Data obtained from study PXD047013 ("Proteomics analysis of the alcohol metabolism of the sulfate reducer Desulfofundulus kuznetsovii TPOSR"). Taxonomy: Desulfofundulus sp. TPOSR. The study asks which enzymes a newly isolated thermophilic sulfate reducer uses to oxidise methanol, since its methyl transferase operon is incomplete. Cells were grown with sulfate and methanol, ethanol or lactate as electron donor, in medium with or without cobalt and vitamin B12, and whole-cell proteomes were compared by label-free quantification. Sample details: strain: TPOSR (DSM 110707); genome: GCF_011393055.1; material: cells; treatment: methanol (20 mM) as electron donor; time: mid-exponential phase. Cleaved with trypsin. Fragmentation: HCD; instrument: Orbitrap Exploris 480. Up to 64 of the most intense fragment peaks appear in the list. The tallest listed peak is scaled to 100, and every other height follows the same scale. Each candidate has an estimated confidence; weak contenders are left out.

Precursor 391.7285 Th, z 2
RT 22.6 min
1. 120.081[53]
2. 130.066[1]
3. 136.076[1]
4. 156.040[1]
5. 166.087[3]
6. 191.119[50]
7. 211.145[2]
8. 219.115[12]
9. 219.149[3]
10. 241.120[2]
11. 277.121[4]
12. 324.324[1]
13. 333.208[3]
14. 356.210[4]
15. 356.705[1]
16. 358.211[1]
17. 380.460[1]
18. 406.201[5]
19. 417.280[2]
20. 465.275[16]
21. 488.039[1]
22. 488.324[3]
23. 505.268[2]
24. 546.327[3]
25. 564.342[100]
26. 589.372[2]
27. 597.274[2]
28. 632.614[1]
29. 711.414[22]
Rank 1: AFVLYLG
Conf.: 0.75
Next best: anything else (prob. 0.25)
Fragment ions: F immonium 120.081, Y immonium 136.076, a2 191.119, b2 219.115, y4 465.275, y5 564.342, y6 711.414